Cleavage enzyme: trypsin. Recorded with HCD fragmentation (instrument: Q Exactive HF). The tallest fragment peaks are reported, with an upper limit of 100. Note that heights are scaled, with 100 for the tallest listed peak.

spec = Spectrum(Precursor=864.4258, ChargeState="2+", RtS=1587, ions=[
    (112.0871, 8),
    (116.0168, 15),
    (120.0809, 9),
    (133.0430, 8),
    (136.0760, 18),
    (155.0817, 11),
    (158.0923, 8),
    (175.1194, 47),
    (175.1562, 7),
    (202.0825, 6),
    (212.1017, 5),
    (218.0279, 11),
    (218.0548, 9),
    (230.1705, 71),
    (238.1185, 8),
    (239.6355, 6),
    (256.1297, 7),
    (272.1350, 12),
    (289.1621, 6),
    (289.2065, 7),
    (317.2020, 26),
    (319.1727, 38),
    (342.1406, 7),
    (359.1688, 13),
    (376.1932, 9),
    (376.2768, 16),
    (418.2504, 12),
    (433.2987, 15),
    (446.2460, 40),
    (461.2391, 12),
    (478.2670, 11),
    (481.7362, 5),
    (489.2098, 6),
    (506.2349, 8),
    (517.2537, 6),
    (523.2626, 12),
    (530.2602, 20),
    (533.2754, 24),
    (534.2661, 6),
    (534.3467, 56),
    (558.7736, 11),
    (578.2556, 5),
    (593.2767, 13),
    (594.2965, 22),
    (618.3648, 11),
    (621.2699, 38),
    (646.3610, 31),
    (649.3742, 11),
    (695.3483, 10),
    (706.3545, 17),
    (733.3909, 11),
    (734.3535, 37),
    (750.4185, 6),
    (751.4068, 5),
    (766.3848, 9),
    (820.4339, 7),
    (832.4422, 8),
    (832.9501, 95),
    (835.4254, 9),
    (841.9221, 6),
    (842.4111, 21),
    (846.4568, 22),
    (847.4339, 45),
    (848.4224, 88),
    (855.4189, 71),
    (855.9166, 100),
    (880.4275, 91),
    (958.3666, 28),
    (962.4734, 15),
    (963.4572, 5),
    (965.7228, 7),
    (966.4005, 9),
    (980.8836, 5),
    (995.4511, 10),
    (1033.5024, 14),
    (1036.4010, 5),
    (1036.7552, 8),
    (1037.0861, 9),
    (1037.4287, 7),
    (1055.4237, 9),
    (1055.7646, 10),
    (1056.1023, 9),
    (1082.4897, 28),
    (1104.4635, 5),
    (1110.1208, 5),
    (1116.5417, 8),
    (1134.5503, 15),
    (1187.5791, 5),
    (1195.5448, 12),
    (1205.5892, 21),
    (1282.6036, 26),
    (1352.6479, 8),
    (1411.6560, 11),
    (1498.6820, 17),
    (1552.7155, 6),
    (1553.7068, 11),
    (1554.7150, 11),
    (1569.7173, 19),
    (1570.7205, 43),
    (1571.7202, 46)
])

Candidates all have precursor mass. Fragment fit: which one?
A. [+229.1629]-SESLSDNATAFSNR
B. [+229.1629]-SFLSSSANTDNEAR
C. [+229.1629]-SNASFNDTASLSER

Answer A: [+229.1629]-SESLSDNATAFSNR. The matched b and y ions number 23 for A, 6 for B and 4 for C.

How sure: 99%
Annotation:
- immonium R-NH3, 112.0871
- immonium F, 120.0809
- y1-NH3, 158.0923
- y1, 175.1194
- SN internal, 202.0825
- tag ion, 230.1705
- y2-NH3, 272.1350
- y2, 289.1621
- a1, 289.2065
- b1, 317.2020
- y3-NH3, 359.1688
- y3, 376.1932
- a2, 418.2504
- b2, 446.2460
- y4-NH3, 506.2349
- y4, 523.2626
- b3, 533.2754
- y5, 594.2965
- a4, 618.3648
- b4, 646.3610
- y6, 695.3483
- b5, 733.3909
- y7, 766.3848
- b6, 848.4224
- prec-H2O^2, 855.4189
- prec-NH3^2, 855.9166
- y8, 880.4275
- b7, 962.4734
- y9, 995.4511
- b8, 1033.5024
- y10, 1082.4897
- b9-H2O, 1116.5417
- b9, 1134.5503
- b10-H2O, 1187.5791
- b10, 1205.5892
- y12, 1282.6036
- b11, 1352.6479
- y13, 1411.6560